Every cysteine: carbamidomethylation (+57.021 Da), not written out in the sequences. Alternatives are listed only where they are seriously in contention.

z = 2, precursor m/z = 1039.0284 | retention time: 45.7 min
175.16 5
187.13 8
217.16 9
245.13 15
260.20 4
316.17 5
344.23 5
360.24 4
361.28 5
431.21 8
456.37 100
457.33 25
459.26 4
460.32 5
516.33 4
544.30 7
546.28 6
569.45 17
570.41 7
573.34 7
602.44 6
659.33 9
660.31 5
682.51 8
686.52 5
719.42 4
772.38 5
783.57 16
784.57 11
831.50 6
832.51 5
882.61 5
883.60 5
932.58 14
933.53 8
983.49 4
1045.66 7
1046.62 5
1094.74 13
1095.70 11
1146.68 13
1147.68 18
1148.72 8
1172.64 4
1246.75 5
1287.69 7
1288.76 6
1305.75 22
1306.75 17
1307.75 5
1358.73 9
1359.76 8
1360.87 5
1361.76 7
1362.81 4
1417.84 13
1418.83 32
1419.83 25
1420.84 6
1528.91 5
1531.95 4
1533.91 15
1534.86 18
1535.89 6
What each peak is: 175.16 [y1], 361.28 [y3], 460.32 [y4], 573.34 [y5], 686.52 [y6], 1172.64 [y10], 1287.69 [y11], 1358.73 [y12], 1528.91 [y14], 719.42 [b7], 344.23 [y3-NH3], 772.38 [b8-H2O], 187.13 [a2], 1288.76 [y11 iso1], 1359.76 [y12 iso1]
Candidate peptides:
#1 LTCSSGLADSNWVILVEGR (highly likely)
Mods: only the fixed ones
Theoretical neutral mass: 2076.0310 Da
Precursor mass error: +5.4 ppm
Protein: DNA primase DnaG (dnaG, A9A2F9)
Stretches of unproven order: L1-S5, G6-L7, S10-V13, E17-G18

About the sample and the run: This one is from Nitrosopumilus maritimus SCM1. Conditions of this sample: strain: SCM1; material: whole cells; medium: trace metal clean medium with 1 mM ammonia. The protein sample was treated with trypsin for digestion. For these measurements the instrument was Orbitrap Fusion. Expect fragment mass errors of up to 0.5 m/z.